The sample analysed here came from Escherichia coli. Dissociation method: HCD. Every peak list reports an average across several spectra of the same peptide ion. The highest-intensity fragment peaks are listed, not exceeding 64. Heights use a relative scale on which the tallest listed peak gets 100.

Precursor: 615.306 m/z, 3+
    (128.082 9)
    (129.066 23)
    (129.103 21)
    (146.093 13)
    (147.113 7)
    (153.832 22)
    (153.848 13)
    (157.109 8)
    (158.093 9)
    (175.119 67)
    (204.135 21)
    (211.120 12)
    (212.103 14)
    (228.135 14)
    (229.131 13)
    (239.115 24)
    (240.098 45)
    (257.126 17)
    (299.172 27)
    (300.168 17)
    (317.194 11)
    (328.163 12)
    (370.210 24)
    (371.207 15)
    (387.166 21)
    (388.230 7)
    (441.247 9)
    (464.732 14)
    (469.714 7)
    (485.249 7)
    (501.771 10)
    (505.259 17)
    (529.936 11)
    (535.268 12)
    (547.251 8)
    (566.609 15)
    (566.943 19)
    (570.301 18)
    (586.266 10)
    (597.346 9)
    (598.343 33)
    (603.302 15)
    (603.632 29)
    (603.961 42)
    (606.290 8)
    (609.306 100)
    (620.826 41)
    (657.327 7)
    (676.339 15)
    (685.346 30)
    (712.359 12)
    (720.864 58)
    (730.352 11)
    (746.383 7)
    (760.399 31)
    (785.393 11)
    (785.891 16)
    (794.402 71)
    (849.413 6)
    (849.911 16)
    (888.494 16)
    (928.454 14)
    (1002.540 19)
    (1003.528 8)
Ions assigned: y1 +K at 147.11, y2 +G at 204.14, y7 at 760.40, y8 +K at 888.49, y9 +N at 1002.54, y9²⁺ at 501.77, y10²⁺ +H at 570.30, y11²⁺ +T at 620.83, y12²⁺ +E at 685.35, y13²⁺ +A at 720.86, y14²⁺ +F at 794.40, y14³⁺ at 529.94, b2 +QQ at 257.13, b15²⁺ at 849.41, y1-H2O at 129.10, y12-H2O²⁺ at 676.34, y13-NH3²⁺ at 712.36, y14-H2O²⁺ at 785.39, y14-NH3²⁺ at 785.89, y15-NH3²⁺ at 849.91, b2-H2O at 239.12, b2-NH3 at 240.10, b3-NH3 at 387.17, b5-H2O at 586.27, b8-H2O²⁺ at 469.71, a2 at 229.13, parent-H2O³⁺ at 609.31, int NKG at 300.17, int DRV at 371.21, y9 13C at 1003.53
Possible identities:
  QQFAETHNKGDRVEGK: 0.99
Mods: none | Formula: C77H122N26O27 | Theoretical neutral mass: 1842.8973 Da | Protein's organism: Escherichia coli | Order not shown by the fragments: G10-E14